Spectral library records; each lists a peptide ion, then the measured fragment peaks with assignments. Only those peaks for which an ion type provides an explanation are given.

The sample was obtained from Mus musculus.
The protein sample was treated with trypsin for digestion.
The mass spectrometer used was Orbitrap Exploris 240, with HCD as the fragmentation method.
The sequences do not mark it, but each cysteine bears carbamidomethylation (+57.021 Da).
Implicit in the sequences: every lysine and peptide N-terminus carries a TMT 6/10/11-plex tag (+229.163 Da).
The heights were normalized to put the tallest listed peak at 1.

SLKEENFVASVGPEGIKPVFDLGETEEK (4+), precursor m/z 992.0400
120.079   0.068 immonium F
230.166   0.726 whole tag
376.270   0.325 y1
458.790   0.067 b4²⁺
505.310   0.214 y2
523.308   0.193 b5²⁺
528.362   0.068 internal-GIK
580.331   0.687 b6²⁺
634.351   0.143 y3
653.864   1.000 b7²⁺
703.396   0.802 b8²⁺
735.395   0.220 y4
738.914   0.640 b9²⁺
754.455   0.127 internal-PEGIK
773.423   0.527 b10-H2O²⁺
782.429   0.630 b10²⁺
822.961   0.158 b11-H2O²⁺
825.134   0.057 b17³⁺
831.964   0.090 b11²⁺
860.474   0.199 b12²⁺
864.437   0.070 y5
921.457   0.288 y6
925.504   0.193 y12²⁺
1010.554   0.098 y14²⁺
1011.055   0.133 y14²⁺ iso1
1034.539   0.383 y7
1123.599   0.234 y16²⁺
1149.563   0.151 y8
1152.111   0.288 y17²⁺
1159.651   0.147 b6
1201.648   0.063 y18²⁺
1202.144   0.105 y18²⁺ iso1
1245.156   0.107 y19²⁺
1278.724   0.053 a7
1280.678   0.106 y20²⁺
1296.632   0.162 y9
1306.724   0.095 b7
1405.787   0.089 b8
1476.825   0.077 b9
1492.747   0.482 y11
1563.856   0.073 b10
Chance of being right: 0.99

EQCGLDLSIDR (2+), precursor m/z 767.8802
112.085   0.075 immonium R-NH3
158.090   0.101 y1-NH3
173.126   0.052 internal-LS-CO
175.116   0.990 y1
201.120   0.089 internal-LS
229.115   0.057 internal-LD
230.166   0.372 whole tag
273.115   0.196 y2-NH3
286.135   0.047 internal-GLD
290.142   0.059 y2
298.136   0.036 internal-DLS-H2O
316.146   0.043 internal-DLS
331.213   0.159 a1
359.207   0.283 b1
386.197   0.040 y3-NH3
403.224   0.044 y3
446.163   0.054 internal-CGLD
459.270   0.060 a2
473.228   0.040 y4-NH3
487.264   0.191 b2
490.254   0.096 y4
585.326   0.053 y5-H2O
586.310   0.035 y5-NH3
603.336   0.993 y5
619.298   0.122 a3
647.292   0.163 b3
701.335   0.048 y6-NH3
704.312   0.318 b4
718.360   0.096 y6
758.872   0.087 p-H2O²⁺
789.400   0.123 a5
817.394   0.180 b5
831.443   0.036 y7
888.462   0.133 y8
915.390   0.037 b6-NH3
932.419   1.000 b6
1045.501   0.171 b7
1048.491   0.133 y9
1104.535   0.044 a8
1114.521   0.134 b8-H2O
1132.532   0.201 b8
1158.534   0.048 y10-H2O
1159.521   0.106 y10-NH3
1176.548   0.188 y10
1360.633   0.154 b10
Chance of being right: 0.99

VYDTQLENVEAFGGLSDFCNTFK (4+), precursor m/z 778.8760
120.079   0.667 immonium F
133.041   0.072 immonium C(cam)
136.074   0.089 immonium Y
230.166   0.354 whole tag
262.114   0.104 internal-FGG
343.157   0.076 internal-ENV
376.269   0.472 y1
492.295   0.077 b2
523.336   0.459 y2
607.319   0.341 b3
624.384   0.269 y3
690.356   0.080 b4-H2O
708.366   0.171 b4
720.411   0.090 y4-H2O
721.398   0.076 y4-NH3
738.420   0.181 y4
808.424   0.094 a5
818.408   0.079 b5-H2O
836.421   1.000 b5
898.456   0.153 y5
949.502   0.201 b6
1045.518   0.094 y6
1078.544   0.231 b7
1192.583   0.103 b8
1247.570   0.077 y8
Chance of being right: 0.99

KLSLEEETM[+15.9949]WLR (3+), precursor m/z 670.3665
158.090   0.048 y1-NH3
159.089   0.259 immonium W
175.116   0.320 y1
229.126   0.180 y3-NH3²⁺
230.166   0.285 whole tag
271.172   0.062 y2-NH3
294.212   0.090 b1²⁺
350.755   0.084 b2²⁺
394.270   0.188 b3²⁺
450.810   0.047 b4²⁺
457.247   0.053 y3-NH3
474.274   0.056 y3
515.331   0.214 b5²⁺
557.310   0.049 y4-CH4SO
579.851   0.265 b6²⁺
587.418   0.051 b1
644.371   0.311 b7²⁺
649.033   1.000 p-CH4SO³⁺
658.352   0.082 y5-CH4SO
685.887   0.123 b8-H2O²⁺
694.893   0.262 b8²⁺
787.395   0.076 y6-CH4SO
916.436   0.110 y7-CH4SO
1045.477   0.119 y8-CH4SO
1158.560   0.068 y9-CH4SO
1245.591   0.066 y10-CH4SO
1358.669   0.092 y11-CH4SO
Chance of being right: 0.99

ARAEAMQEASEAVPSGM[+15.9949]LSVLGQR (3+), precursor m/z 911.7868
157.095   0.047 internal-PS-CO
175.116   0.076 y1
185.089   0.044 internal-PS
217.079   0.037 internal-SE
230.166   0.065 whole tag
242.110   0.043 internal-PSG
288.114   0.043 internal-EAS
360.193   0.050 y3
389.142   0.042 internal-MQE
473.275   0.035 y4
494.258   0.147 b7²⁺
558.778   0.453 b8²⁺
572.341   0.028 y5
580.798   0.089 y11²⁺
594.295   0.364 b9²⁺
628.806   0.169 b10-H2O²⁺
637.811   0.371 b10²⁺
640.352   0.041 b4-NH3
657.377   0.044 b4
659.372   0.115 y6
693.325   0.289 b11-H2O²⁺
702.330   0.684 b11²⁺
711.386   0.068 b5-NH3
729.342   0.035 b12-NH3²⁺
737.848   0.348 b12²⁺
772.454   0.082 y7
787.383   0.035 b13²⁺
842.424   0.048 b6-NH3
859.451   0.035 b6
959.511   0.029 a7
970.479   0.029 b7-NH3
971.489   0.033 b7-NH3 iso1
987.508   0.069 b7
999.540   0.163 y10-CH4SO
1063.538   0.059 y10
1088.549   0.054 a8
1096.591   1.000 y11-CH4SO
1116.548   0.068 b8
1160.589   0.166 y11
1187.583   0.046 b9
1195.660   0.064 y12-CH4SO
1256.610   0.037 b10-H2O
1266.692   0.053 y13-CH4SO
1375.658   0.037 a11
1403.654   0.116 b11
1446.701   0.062 a12
1474.686   0.098 b12
1545.760   0.155 a13
1573.761   0.047 b13
Chance of being right: 0.99

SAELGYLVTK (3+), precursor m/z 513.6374
136.074   0.523 immonium Y
185.162   0.056 internal-LV-CO
213.156   0.020 internal-LV
230.166   0.133 whole tag
317.198   0.030 b1
376.270   0.237 y1
388.233   0.043 b2
459.304   0.036 y2-H2O
477.316   0.688 y2
489.280   0.064 a3
517.274   0.339 b3
576.383   0.395 y3
602.362   0.063 a4
630.355   0.174 b4
659.382   0.027 a5
687.376   1.000 b5
689.465   0.066 y4
822.442   0.259 a6
850.437   0.344 b6
963.519   0.079 b7
Chance of being right: 0.99